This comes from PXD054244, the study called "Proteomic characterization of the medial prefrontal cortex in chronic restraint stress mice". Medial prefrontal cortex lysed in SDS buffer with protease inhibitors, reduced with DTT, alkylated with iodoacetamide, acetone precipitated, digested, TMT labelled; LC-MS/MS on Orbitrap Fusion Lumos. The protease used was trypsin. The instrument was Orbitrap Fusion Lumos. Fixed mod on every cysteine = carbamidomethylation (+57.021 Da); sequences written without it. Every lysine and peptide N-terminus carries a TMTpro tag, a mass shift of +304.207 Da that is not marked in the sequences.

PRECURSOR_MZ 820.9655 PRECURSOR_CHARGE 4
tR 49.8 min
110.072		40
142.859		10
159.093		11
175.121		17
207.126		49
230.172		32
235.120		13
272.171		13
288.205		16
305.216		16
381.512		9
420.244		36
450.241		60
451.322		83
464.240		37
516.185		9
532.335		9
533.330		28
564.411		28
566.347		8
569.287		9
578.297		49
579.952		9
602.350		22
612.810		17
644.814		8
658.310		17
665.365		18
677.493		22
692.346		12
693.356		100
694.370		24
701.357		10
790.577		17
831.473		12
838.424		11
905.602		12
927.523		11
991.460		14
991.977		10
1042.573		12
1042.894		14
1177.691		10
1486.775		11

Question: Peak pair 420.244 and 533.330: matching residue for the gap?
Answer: Gap: 113.086 | Match: leucine or isoleucine (L/I) | Residue mass: 113.084

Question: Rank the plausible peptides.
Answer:
1. DLCPHLDCIGEVTKEDLLLK | 0.99

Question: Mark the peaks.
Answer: y_1 (451.32) | y_2 (564.41) | y_3 (677.49) | y_4 (790.58) | y_5 (905.60) | y_15^2 (1177.69) | b_1 (420.24) | b_2 (533.33) | b_3 (693.36) | b_5^2 (464.24) | b_7^2 (578.30) | b_8^2 (658.31) | b_7-H2O^2 (569.29) | a_3 (665.37) | internal PH-CO (207.13) | internal PH (235.12) | H immonium (110.07) | intact tag (305.22)